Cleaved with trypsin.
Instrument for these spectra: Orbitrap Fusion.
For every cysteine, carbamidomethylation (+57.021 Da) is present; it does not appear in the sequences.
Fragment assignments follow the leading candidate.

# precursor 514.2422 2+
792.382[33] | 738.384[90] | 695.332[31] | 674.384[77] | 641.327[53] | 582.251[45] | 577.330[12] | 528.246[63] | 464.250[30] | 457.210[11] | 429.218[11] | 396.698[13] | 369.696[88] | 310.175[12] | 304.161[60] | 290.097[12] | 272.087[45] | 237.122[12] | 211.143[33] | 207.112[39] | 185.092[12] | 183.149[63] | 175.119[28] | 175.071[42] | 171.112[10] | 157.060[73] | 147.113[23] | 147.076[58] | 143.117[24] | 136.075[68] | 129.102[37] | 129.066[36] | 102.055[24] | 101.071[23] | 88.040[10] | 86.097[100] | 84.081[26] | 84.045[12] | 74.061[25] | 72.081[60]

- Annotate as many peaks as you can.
  147.113 y(1)
310.175 y(2)
457.210 y(3)
528.246 y(4)
641.327 y(5)
738.384 y(6)
369.696 y(6)^2
175.071 b(2)
290.097 b(3)
129.102 y(1)-18
464.250 y(4)-64
577.330 y(5)-64
674.384 y(6)-64
157.060 b(2)-18
272.087 b(3)-18
147.076 a(2)
183.149 int(PL-28)
211.143 int(PL)
429.218 int(PLAM(ox))
84.081 Imm-K-17
86.097 Imm-L/I
88.040 Imm-D
136.075 Imm-Y

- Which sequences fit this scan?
  1) SSDPLAM(ox)YK: 99%

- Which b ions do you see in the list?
  b2 and b3.

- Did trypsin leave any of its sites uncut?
  No.

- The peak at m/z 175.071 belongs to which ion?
  m/z 175.071, ion b(2), the first 2 residues (SS), charge 1+.